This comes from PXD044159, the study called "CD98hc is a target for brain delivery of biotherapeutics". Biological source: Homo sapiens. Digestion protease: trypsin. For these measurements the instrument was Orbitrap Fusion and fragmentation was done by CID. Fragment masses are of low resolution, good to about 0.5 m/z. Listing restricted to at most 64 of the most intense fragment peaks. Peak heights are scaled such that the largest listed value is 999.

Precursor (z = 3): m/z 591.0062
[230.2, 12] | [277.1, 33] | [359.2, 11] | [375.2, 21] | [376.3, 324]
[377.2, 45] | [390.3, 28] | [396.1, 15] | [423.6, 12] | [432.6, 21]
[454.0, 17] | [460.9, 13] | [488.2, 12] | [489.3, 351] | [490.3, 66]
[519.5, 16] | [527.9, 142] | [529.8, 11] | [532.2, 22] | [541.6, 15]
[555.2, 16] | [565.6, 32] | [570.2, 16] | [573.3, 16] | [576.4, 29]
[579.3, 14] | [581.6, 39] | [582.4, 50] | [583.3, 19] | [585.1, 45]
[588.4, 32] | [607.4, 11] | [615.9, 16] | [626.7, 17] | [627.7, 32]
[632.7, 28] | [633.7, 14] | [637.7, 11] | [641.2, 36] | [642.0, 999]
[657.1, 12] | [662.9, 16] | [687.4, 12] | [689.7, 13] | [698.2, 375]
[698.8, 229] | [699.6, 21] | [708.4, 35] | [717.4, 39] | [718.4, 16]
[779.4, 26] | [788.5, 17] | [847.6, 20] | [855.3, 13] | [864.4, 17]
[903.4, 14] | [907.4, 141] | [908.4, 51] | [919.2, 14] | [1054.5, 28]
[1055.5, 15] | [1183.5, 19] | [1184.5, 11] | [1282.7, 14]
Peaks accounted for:
- y1+ +K[TMT6plex], 376.3
- y2+ +I, 489.3
- y3+ +V, 588.4
- y4+ +E, 717.4
- y5++ +F, 432.6
- y7++ +AQ, 532.2
- b4+, 708.4
- b5+ +A, 779.4
- b5++, 390.3
- b6+ +Q, 907.4
- b7+ +F, 1054.5
- b7++, 527.9
- b8+ +E, 1183.5
- b9++ +V, 642.0
- b10++ +I, 698.2
- b9-H2O++, 632.7
- precursor-H2O+++, 585.1
- y1+ M+1, 377.2
- y2+ M+1, 490.3
- y4+ M+1, 718.4
- b6+ M+1, 908.4
- b7+ M+1, 1055.5
- b8+ M+1, 1184.5
Leading candidate: [TMT6plex]-ISYDAQFEVIK[TMT6plex] (99%)
Modified residues: a TMT 6/10/11-plex tag on the N-terminus and a TMT 6/10/11-plex tag on K11; Elemental formula: C77[13C]8H133N15[15N]2O23; Calculated mass: 1769.9969 Da; Intensity explained: 75%; Bonds covered: 7 of 10; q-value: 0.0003; Organism: Homo sapiens; Observed mass: 1769.997 Da; Order not shown by the fragments: I1-D4